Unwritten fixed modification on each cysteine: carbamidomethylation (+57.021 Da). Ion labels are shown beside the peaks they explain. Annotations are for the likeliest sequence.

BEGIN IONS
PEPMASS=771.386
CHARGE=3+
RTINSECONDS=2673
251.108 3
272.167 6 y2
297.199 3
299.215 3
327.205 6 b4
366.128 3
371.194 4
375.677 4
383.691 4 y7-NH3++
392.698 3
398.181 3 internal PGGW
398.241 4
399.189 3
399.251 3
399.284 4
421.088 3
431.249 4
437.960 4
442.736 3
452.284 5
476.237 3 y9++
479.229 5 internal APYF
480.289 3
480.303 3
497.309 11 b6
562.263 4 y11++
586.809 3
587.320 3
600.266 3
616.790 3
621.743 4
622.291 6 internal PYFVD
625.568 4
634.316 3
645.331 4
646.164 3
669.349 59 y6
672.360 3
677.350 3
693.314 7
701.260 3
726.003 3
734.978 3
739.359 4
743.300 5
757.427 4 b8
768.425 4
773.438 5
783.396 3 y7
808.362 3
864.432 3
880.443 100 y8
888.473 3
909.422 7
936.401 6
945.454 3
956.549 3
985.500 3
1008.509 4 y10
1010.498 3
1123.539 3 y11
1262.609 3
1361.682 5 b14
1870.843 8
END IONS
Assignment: GLGVVAPYFVDADGAPNPGGWPR (prob. 90%)
Modified residues: none
Monoisotopic mass: 2311.1386 Da
Intensity explained: 57%
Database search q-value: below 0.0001
Species: Caulobacter vibrioides
Neutral mass: 2311.136 Da
Order not fixed by the main ion series: G1-V4, V5-A6, P7-Y8, F9-A12, P18-W21, P22-R23

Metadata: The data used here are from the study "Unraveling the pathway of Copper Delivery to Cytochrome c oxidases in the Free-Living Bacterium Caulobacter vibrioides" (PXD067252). The specimen is from Caulobacter vibrioides NA1000. Sample conditions: strain: NA1000; material: whole cells. The digesting enzyme was trypsin. Mass spectrometer: timsTOF Pro.